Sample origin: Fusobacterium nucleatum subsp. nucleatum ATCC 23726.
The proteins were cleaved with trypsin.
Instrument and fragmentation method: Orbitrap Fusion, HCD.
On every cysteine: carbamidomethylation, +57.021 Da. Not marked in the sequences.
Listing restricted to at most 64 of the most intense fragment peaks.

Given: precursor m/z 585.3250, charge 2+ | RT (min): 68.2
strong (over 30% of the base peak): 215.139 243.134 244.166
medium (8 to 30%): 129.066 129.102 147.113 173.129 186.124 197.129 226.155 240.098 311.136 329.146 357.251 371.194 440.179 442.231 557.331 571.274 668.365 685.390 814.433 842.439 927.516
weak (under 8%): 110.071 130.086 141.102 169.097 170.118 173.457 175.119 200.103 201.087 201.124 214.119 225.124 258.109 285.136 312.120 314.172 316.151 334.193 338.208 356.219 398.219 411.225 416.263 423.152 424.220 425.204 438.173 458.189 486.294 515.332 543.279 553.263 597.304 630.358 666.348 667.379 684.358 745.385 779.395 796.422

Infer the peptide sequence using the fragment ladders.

Precursor record: m/z 585.3250 | charge 2+ | neutral mass 1168.635 Da.

y series, read from the C-terminus, starting from water plus a proton (19.018):
y1 147.113: +128.095 = K
y2 244.166: +97.053 = P
y3 357.251: +113.085 = L/I
y4 486.294: +129.043 = E
y5 557.331: +71.037 = A
y6 685.390: +128.059 = Q
y7 814.433: +129.043 = E
y8 927.516: +113.083 = L/I
From the final y ion to the full peptide (MH+): 242.13 = a gap that may be E + L/I, or K + N (this step gives no order)

Series: b; read from: N-terminus; start: a proton (1.007):
b2 243.134: +242.127 = a gap that may be E + L/I, or K + N (this step gives no order)
b3 356.219: +113.085 = L/I
b? 684.358: +328.139 = a gap (residues unknown)

These steps get as far as [242.127 Da]LEQAELPK, leaving the gaps open. L stands for leucine or isoleucine, which have the same mass.

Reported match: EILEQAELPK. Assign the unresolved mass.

242.127 Da is EI, whose residues add up to 242.127.
Total: 1168.634 Da calculated, 1168.635 Da from the precursor.

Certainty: 99%
Ion assignments: y1-H2O (129.102), y1-NH3 (130.086), y1 (147.113), internal-QA (200.103), internal-AE (201.087), a2 (215.139), b2-H2O (225.124), y2-H2O (226.155), internal-EQ-H2O (240.098), b2 (243.134), y2 (244.166), internal-EQ (258.109), internal-EQA-H2O (311.136), internal-AEL (314.172), internal-EQA (329.146), y6-H2O^2 (334.193), b3-H2O (338.208), b3 (356.219), y3 (357.251), internal-LEQ (371.194), internal-AELP (411.225), internal-LEQA (442.231), internal-EQAE (458.189), y4 (486.294), y5 (557.331), b6-H2O (666.348), y6-H2O (667.379), y6-NH3 (668.365), b6 (684.358), y6 (685.390), y7-H2O (796.422), y7 (814.433), y8 (927.516)
Probably mixed in: NVIFHQGDPDDVIQR [z=3] - y1 (175.119), b2 (214.119), y3 (416.263), y4 (515.332), y5 (630.358), y6 (745.385), y7 (842.439)